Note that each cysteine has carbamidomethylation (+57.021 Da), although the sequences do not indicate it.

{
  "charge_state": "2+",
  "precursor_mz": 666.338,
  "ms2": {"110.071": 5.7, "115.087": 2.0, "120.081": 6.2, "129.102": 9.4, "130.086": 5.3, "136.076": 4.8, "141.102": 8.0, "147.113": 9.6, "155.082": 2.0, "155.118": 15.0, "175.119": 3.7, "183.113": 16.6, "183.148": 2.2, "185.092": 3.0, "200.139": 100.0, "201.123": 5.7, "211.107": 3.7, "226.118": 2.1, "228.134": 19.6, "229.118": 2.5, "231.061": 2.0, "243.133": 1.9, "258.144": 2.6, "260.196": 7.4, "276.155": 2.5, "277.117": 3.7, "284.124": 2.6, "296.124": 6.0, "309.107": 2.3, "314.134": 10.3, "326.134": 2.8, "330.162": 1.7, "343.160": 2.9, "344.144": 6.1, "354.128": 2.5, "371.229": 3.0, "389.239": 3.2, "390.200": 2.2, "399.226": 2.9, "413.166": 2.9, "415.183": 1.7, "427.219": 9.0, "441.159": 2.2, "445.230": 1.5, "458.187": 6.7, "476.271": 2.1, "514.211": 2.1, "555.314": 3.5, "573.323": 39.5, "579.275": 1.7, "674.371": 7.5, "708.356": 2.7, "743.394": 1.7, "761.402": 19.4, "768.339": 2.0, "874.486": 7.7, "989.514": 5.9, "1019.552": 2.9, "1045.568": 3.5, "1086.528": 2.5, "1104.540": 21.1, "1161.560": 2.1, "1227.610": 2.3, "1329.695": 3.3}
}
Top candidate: NIDDISTPSELK (99%)
Modified residues: none
Calculated mass: 1330.6616 Da
Explained intensity: 78%
Backbone bonds with an ion: 10 of 11
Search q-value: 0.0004
Annotated peaks:
129.102 y1-H2O
130.086 y1-NH3
147.113 y1
183.113 internal IS-H2O
185.092 internal PS
200.139 a2
201.123 internal IS
211.107 b2-NH3
228.134 b2
229.118 internal ID
231.061 internal DD
243.133 internal EL
260.196 y2
296.124 internal PSE-H2O
314.134 internal PSE
326.134 b3-NH3
343.160 b3
344.144 internal IDD
371.229 y3-H2O
389.239 y3
399.226 internal ISTP
415.183 internal TPSE
427.219 internal PSEL
441.159 b4-NH3
458.187 b4
476.271 y4
555.314 y5-H2O
573.323 y5
674.371 y6
743.394 y7-H2O
761.402 y7
874.486 y8
989.514 y9
1086.528 y10-H2O
1104.540 y10

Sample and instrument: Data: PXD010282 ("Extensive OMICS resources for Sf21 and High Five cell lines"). Species listed for the study: Spodoptera frugiperda and Trichoplusia ni. The peptides result from digestion with trypsin. The software merged each recognised isotope cluster into one peak at charge 1.